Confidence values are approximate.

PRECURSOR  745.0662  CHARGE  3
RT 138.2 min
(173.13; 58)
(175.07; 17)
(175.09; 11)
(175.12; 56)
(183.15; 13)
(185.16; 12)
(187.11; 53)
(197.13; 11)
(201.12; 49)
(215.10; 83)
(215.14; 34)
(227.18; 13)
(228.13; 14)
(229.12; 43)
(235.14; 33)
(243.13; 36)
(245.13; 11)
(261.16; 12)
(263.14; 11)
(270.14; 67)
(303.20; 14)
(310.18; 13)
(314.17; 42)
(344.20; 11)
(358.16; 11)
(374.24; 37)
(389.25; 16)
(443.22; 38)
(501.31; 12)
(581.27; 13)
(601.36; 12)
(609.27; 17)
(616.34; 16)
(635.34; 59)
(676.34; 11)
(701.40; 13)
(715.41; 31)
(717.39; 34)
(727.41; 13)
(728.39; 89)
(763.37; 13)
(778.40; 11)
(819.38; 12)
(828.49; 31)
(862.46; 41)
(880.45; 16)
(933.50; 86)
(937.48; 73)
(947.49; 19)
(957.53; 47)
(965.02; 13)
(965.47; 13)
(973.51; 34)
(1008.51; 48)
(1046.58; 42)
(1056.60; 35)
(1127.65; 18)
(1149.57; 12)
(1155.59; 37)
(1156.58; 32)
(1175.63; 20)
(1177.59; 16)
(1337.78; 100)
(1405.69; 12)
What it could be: {"SSIEDLNHPLAVEINNIAGVK": "secure"}
PTMs: none | Mass error: +0.8 ppm | Intensity explained: 27% | Bond coverage: 11 of 20 | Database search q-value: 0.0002
Matched peaks:
175.07,b2
228.13,int. AGV
270.14,b3-H2O
303.20,y3
358.16,int. IED
374.24,y4
601.36,y6
715.41,y7
828.49,y8
957.53,y9
965.02,y18-NH3++
973.51,y18++
1056.60,y10
1127.65,y11
1177.59,b11
1337.78,y13
1405.69,b13

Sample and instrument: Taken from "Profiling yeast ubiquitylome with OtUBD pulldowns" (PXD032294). Sample from Saccharomyces cerevisiae. Sample details: material: whole cell lysate, affinity pulldown eluate; medium: YPD; time: mid-exponential phase. Digestion protease: trypsin. Source instrument: Q Exactive.